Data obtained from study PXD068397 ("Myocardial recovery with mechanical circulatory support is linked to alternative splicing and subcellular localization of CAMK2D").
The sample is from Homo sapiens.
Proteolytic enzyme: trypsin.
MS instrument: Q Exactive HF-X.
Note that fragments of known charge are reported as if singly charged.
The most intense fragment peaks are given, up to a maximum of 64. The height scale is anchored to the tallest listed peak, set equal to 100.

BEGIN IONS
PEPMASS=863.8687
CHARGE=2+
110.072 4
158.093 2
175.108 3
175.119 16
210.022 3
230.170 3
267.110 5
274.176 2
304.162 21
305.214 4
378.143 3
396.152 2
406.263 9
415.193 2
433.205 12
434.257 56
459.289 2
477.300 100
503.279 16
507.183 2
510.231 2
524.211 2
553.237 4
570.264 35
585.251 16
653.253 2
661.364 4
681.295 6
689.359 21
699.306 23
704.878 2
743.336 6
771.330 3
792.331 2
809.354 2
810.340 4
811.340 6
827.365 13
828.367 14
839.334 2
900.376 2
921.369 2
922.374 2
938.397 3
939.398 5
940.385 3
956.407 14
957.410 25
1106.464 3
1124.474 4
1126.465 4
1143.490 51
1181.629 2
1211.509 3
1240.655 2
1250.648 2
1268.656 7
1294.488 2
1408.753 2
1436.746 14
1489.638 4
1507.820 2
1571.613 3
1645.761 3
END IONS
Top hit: [TMTpro]-EC[Trioxidation]WEQEHEER
Probability: 0.90
Modifications: a TMTpro tag on the N-terminus and trioxidation on C2
Elemental formula: C64[13C]7H104N18[15N]2O28S
Precursor error: +0.2 ppm
Explained intensity: 45%
Bonds covered: 9 of 9
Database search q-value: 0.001
Protein: Troponin I, slow skeletal muscle (TNNI1, P19237)
Location: 28-37
Order taken from the database: none
What each peak is: y1 (175.12) | y2 (304.16) | y3 (433.21) | y4 (570.26) | y5 (699.31) | y6 (827.37) | y7 (956.41) | b1 (434.26) | b2 (585.25) | b3 (771.33) | b4 (900.38) | y1-NH3 (158.09) | y3-H2O (415.19) | y4-NH3 (553.24) | y5-H2O (681.30) | y6-H2O (809.35) | y6-NH3 (810.34) | y7-H2O (938.40) | y8-H2O (1124.47) | a1 (406.26) | a3 (743.34) | internal EH (267.11) | internal EHE-H2O (378.14) | internal EHE (396.15) | internal EQEH (524.21) | H immonium (110.07) | intact tag (305.21)